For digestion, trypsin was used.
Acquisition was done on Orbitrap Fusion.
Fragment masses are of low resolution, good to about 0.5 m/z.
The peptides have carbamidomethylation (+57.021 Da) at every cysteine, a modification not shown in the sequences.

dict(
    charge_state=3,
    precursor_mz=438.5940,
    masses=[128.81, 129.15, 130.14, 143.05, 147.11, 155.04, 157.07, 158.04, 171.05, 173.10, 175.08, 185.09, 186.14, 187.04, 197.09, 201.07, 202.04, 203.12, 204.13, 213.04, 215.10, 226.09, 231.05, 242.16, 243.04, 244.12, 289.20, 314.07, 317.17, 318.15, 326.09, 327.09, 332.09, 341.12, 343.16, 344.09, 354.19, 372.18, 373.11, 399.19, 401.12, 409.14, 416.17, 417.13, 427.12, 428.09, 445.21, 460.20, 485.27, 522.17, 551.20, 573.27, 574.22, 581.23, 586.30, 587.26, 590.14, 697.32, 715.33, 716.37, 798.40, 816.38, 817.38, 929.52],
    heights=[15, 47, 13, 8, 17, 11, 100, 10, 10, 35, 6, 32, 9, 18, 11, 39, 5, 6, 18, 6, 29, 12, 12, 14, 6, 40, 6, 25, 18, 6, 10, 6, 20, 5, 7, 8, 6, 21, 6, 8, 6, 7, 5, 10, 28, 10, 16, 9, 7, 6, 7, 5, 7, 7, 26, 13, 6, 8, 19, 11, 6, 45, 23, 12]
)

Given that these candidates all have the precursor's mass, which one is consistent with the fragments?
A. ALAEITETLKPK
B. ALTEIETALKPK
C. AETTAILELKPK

ALAEITETLKPK, listed as A.

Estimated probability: 99%
Ion assignments: 147.11 y1, 157.07 a2, 185.09 b2, 226.09 y2-H2O, 244.12 y2, 354.19 y3-H2O, 372.18 y3, 373.11 y3+i, 485.27 y4, 581.23 b6-H2O, 586.30 y5, 587.26 y5+i, 697.32 y6-H2O, 715.33 y6, 716.37 y6+i, 798.40 y7-H2O, 816.38 y7, 817.38 y7+i, 929.52 y8